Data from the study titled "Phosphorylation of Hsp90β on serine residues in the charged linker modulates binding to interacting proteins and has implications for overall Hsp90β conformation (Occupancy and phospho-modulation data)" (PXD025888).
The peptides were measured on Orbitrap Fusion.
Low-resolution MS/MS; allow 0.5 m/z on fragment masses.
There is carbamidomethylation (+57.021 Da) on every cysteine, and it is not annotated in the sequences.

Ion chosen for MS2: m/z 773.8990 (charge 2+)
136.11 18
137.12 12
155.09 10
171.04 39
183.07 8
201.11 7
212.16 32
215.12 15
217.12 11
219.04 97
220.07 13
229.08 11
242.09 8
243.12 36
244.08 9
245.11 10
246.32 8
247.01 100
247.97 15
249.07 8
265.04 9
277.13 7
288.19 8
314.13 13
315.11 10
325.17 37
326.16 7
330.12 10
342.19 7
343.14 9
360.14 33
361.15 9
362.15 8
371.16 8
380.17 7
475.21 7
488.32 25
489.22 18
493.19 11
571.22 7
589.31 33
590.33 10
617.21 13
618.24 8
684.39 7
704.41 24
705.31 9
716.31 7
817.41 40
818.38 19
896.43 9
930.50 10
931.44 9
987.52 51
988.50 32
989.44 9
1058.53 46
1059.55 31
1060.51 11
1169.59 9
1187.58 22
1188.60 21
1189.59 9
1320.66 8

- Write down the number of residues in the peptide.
  14 residues long.

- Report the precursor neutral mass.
  1545.783 Da, the result of (m/z minus 1.00728) times 2.

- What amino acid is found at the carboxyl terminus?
  K, lysine.

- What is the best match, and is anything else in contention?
  - DMLEAGILDTYLGK(+8.01), 99%

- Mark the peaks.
  247.01 is b2; 219.04 is a2; 987.52 is y9; 1058.53 is y10; 817.41 is y7; 325.17 is y3; 589.31 is y5; 360.14 is b3; 212.16 is y2; 988.50 is y9 isotope; 488.32 is y4; 704.41 is y6; 1187.58 is y11; 818.38 is y7 isotope; 136.11 is Imm-Y; 617.21 is b6; 229.08 is b2-H2O; 155.09 is y1; 930.50 is y8; 590.33 is y5 isotope; 705.31 is y6 isotope; 361.15 is b3 isotope; 1169.59 is y11-H2O; 343.14 is b3-NH3; 342.19 is b3-H2O; 571.22 is y5-H2O; 716.31 is y13 2+